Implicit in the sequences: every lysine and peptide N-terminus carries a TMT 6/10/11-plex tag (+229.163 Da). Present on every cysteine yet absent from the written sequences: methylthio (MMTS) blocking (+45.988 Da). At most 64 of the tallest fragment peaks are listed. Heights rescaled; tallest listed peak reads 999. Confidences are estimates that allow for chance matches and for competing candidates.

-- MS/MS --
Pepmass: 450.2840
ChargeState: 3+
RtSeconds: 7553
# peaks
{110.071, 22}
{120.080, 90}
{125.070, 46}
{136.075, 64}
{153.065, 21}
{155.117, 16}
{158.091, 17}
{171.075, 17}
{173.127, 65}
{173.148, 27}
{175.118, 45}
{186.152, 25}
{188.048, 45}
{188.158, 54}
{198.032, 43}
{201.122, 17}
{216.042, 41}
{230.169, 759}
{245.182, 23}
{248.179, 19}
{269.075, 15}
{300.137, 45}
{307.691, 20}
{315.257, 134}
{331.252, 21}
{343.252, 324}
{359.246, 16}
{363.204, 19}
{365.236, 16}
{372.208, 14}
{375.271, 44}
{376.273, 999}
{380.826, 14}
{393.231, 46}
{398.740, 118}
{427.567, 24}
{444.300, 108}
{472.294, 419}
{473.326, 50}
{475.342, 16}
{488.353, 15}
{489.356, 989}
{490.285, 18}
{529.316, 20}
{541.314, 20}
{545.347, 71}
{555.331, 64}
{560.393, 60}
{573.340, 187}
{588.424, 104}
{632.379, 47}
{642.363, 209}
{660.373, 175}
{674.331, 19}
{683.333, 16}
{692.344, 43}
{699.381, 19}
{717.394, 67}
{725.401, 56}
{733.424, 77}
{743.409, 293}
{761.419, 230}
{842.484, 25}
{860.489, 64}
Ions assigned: 376.27 y1, 489.36 y2, 245.18 y2 2+, 588.42 y3, 343.25 b1, 472.29 b2, 573.34 b3, 660.37 b4, 761.42 b5, 860.49 b6, 359.25 y1-NH3, 555.33 b3-H2O, 642.36 b4-H2O, 743.41 b5-H2O, 842.48 b6-H2O, 315.26 a1, 444.30 a2, 545.35 a3, 632.38 a4, 733.42 a5, 173.13 internal TV-CO, 201.12 internal TV, 230.17 cleaved tag
Best match: LETSTVLK, probability 99%
Modifications: only the fixed ones | Formula: C55[13C]8H111N11[15N]2O18 | Monoisotopic mass: 1347.8379 Da | Precursor error: -5.7 ppm | Bond coverage: 7 of 7 | Source protein: Collagen type XII alpha 1 chain (Col12a1, A0A0G2KAJ7) | Taxon: Rattus norvegicus

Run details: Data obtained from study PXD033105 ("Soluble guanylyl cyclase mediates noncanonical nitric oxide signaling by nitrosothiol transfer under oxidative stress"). The study's record names Mus musculus and Rattus norvegicus. Protease used: trypsin. What were the spectra measured on? Q Exactive HF.